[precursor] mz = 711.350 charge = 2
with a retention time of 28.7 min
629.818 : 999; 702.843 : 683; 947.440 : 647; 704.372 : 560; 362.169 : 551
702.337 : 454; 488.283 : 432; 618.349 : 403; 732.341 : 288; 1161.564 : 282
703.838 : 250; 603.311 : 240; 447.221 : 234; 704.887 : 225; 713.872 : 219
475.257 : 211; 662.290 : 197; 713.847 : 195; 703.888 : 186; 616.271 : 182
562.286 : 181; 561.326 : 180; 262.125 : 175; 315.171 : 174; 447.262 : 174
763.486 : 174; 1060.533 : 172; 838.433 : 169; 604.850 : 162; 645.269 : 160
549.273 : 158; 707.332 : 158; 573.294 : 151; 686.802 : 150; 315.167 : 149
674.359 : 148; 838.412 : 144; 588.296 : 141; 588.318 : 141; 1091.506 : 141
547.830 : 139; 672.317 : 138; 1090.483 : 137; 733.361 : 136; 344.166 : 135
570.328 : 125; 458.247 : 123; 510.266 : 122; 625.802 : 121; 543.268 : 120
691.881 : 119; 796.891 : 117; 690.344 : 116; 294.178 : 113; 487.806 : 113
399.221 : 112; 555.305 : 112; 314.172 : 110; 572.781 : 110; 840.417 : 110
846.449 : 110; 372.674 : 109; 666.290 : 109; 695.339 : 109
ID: YPTISQEN(deam)GVQGK
Probability correct: 0.99
PTMs: deamidation on N8
Formula: C61H96N16O23
Explained intensity: 44%
Neutral mass: 1420.685 Da
Peak assignments: 629.818 (y12^2), 702.843 (precursor-17^2), 947.440 (y9), 362.169 (b3), 702.337 (precursor-18^2), 488.283 (y5), 732.341 (y7), 1161.564 (y11), 603.311 (y6), 475.257 (b4), 562.286 (b5), 447.262 (a4), 1060.533 (y10), 315.167 (y3-17), 344.166 (b3-18), 690.344 (b6), 399.221 (PTIS internal), 572.781 (y11-17^2)

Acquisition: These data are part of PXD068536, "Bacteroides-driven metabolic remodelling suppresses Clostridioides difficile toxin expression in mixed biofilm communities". The material is from Phocaeicola dorei CL02T00C15. Conditions of this sample: strain: CL02T00C15; medium: SAB+ broth. Digestion: trypsin. Analysis was carried out on timsTOF Pro.